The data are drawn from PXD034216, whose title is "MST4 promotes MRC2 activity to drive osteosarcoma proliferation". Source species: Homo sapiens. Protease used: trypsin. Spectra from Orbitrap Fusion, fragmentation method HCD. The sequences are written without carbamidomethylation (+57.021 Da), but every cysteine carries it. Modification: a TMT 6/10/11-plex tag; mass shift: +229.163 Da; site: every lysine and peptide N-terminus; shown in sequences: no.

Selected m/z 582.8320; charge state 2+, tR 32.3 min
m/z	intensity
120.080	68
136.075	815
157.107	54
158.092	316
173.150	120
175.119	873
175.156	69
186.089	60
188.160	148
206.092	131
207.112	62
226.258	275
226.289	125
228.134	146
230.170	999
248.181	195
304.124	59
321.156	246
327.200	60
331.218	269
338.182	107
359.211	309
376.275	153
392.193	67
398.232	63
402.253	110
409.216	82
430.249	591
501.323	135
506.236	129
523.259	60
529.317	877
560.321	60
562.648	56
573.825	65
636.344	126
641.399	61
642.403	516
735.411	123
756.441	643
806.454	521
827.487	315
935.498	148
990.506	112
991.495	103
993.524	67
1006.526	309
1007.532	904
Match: EAVLNAYR [99%]
Chemical formula: C49[13C]4H86N13[15N]O15 | Calculated monoisotopic mass: 1163.6502 Da | Mass error: -0.6 ppm | Explained intensity: 72% | Backbone bonds with an ion: 7 of 7 | Protein match: Condensin complex subunit 1 (NCAPD2, Q15021) | Residues: 691-698 | Protein's organism: Homo sapiens | Observed mass: 1163.649 Da | Stretches of unproven order: none
Fragment matches: 136.075 is immonium Y | 157.107 is y1-18 | 158.092 is y1-17 | 175.119 is y1 | 186.089 is int(NA) | 228.134 is int(LN) | 230.170 is tag ion | 321.156 is y2-17 | 327.200 is int(VLN) | 331.218 is a1 | 338.182 is y2 | 359.211 is b1 | 392.193 is y3-17 | 402.253 is a2 | 409.216 is y3 | 430.249 is b2 | 501.323 is a3 | 506.236 is y4-17 | 523.259 is y4 | 529.317 is b3 | 573.825 is precursor-18(2+) | 636.344 is y5 | 642.403 is b4 | 735.411 is y6 | 756.441 is b5 | 806.454 is y7 | 827.487 is b6